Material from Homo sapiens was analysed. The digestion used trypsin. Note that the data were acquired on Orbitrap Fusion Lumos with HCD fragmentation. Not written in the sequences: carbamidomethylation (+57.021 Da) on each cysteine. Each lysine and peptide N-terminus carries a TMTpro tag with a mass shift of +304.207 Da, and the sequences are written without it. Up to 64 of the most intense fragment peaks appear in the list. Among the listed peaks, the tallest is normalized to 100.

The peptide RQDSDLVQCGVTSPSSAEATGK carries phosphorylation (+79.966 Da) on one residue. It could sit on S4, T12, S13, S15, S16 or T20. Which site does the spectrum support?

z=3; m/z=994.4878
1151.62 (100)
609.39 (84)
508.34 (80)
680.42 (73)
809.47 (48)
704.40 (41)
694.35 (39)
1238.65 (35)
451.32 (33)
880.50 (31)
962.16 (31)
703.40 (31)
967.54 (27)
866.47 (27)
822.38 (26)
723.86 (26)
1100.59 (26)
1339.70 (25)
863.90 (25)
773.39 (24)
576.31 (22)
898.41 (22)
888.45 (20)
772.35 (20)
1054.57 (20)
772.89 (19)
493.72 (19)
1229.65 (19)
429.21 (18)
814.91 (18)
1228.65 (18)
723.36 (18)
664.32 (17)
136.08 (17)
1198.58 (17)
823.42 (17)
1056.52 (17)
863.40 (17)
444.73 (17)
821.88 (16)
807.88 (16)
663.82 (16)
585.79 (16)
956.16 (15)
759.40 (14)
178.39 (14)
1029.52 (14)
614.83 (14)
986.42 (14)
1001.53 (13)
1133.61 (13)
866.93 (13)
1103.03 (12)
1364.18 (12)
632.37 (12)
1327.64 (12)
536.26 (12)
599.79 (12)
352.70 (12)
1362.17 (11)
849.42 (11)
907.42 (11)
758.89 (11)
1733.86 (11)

ion(s): b5++ at 493.72, b10++ at 772.35 and y11 at 1339.70 | fits: S4 | does not fit: T12. Agreement with b10++ at 772.35, y10 at 1238.65 and y11 at 1339.70 is found for S4 but not for S13. When tested against y9 at 1151.62, y10 at 1238.65 and y11 at 1339.70, the placement at S4 holds and the placement at S15 does not. S4 bears the modification, and the peptide is RQDS(ph)DLVQCGVTSPSSAEATGK.

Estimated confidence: secure, 99%
Peak annotations: [(451.32, "y1"), (508.34, "y2"), (609.39, "y3"), (680.42, "y4"), (809.47, "y5"), (880.50, "y6"), (967.54, "y7"), (1054.57, "y8"), (1151.62, "y9"), (576.31, "y9++"), (1238.65, "y10"), (1339.70, "y11"), (704.40, "b3"), (352.70, "b3++"), (986.42, "b5"), (493.72, "b5++"), (1198.58, "b7"), (599.79, "b7++"), (663.82, "b8++"), (772.35, "b10++"), (821.88, "b11++"), (1133.61, "y9-H2O"), (888.45, "b5-H3PO4"), (444.73, "b5-H3PO4++"), (1001.53, "b6-H3PO4"), (1100.59, "b7-H3PO4"), (1228.65, "b8-H3PO4"), (614.83, "b8-H3PO4++"), (723.36, "b10-H3PO4++"), (772.89, "b11-H3PO4++"), (823.42, "b12-H3PO4++"), (863.40, "b12-H2O++"), (866.93, "b13-H3PO4++"), (907.42, "b13-NH3++"), (664.32, "b8++ isotope"), (723.86, "b10-H3PO4++ isotope"), (773.39, "b11-H3PO4++ isotope"), (822.38, "b11++ isotope"), (863.90, "b12-H2O++ isotope"), (1229.65, "b8-H3PO4 isotope")]